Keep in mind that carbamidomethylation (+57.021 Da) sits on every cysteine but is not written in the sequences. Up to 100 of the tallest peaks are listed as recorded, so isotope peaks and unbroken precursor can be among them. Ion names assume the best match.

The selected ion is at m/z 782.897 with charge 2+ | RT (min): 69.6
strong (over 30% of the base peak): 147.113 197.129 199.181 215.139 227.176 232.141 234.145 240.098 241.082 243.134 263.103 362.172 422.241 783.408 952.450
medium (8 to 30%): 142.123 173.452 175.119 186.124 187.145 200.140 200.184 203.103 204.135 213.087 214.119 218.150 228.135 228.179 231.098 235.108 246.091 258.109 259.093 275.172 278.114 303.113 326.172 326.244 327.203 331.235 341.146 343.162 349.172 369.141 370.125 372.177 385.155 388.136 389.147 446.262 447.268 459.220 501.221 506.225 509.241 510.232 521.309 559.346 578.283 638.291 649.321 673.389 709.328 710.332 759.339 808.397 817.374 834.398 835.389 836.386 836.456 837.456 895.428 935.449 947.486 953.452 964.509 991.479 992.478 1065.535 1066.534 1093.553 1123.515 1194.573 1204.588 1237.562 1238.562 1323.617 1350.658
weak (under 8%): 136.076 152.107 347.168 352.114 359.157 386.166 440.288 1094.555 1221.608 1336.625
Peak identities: y1 +K 147.113, y2 +A 218.150, y3 +L 331.235, y4 +D 446.262, y5 +L 559.346, y6 +N 673.389, y7 +Y 836.456, y8 +Q 964.509, y9 +E 1093.553, y10 +Q 1221.608, y11 +E 1350.658, b2 +LT 215.139, y2-18 200.140, y8-17 947.486, y10-17 1204.588, b2-18 197.129, b3-18 326.172, a2 187.145, internal-TEQ-18 341.146, internal-NLD 343.162, internal-TEQ 359.157, internal-QEQ 386.166, internal-YNLD 506.225, Imm-Y 136.076, y4 isotope 447.268, y7 isotope 837.456, y9 isotope 1094.555
Interpretation: LTEQEQYNLDLAK
Conf.: 0.99
Close rivals: none close
PTMs: none | Formula: C68H109N17O25 | Theoretical neutral mass: 1563.7781 Da | Bond coverage: 11 of 12 | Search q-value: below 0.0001 | Precursor neutral mass: 1563.779 Da | Order taken from the database: L1-T2

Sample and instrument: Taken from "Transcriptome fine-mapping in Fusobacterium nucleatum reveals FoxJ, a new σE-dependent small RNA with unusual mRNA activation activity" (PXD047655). This sample is of Fusobacterium nucleatum subsp. nucleatum ATCC 23726 origin. Recorded for this sample: strain: ATCC 23726; material: cells; genome: NZ_CP028109.1. The enzyme used for digestion was trypsin. For these measurements the instrument was Orbitrap Fusion and fragmentation was done by HCD.